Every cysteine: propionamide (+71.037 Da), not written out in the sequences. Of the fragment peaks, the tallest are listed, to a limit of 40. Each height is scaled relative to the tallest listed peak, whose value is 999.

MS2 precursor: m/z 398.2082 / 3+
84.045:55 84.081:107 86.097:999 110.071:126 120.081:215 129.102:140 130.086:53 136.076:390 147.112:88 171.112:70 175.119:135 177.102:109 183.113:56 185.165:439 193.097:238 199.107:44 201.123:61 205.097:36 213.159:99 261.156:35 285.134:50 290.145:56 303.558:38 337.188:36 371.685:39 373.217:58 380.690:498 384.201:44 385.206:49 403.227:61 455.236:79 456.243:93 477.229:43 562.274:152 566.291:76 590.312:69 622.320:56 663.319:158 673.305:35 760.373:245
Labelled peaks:
y1	175.12
y4	562.27
y5	663.32
y6	760.37
y6 2+	380.69
b2	213.16
y6-H2O 2+	371.69
a2	185.17
int(PT-CO)	171.11
int(PT)	199.11
immonium L/I	86.10
immonium H	110.07
immonium Y	136.08
Sequences that fit: {"LVGYPTYSHR": 0.99}
Mods: none; Error: -0.7 ppm; Intensity explained: 62%; Bonds covered: 5 of 9; Taxon: Bos taurus; Order taken from the database: L1-V2, G3-Y4, Y7-H9

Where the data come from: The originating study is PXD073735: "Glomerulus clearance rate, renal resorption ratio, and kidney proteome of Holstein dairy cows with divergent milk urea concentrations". The analysed material came from Bos taurus. Sample conditions: strain: German Holstein; material: kidney cortex and medulla; medium: total mixed ration, 15% crude protein. Proteolysis was carried out with trypsin. The peptides were measured on Q Exactive HF.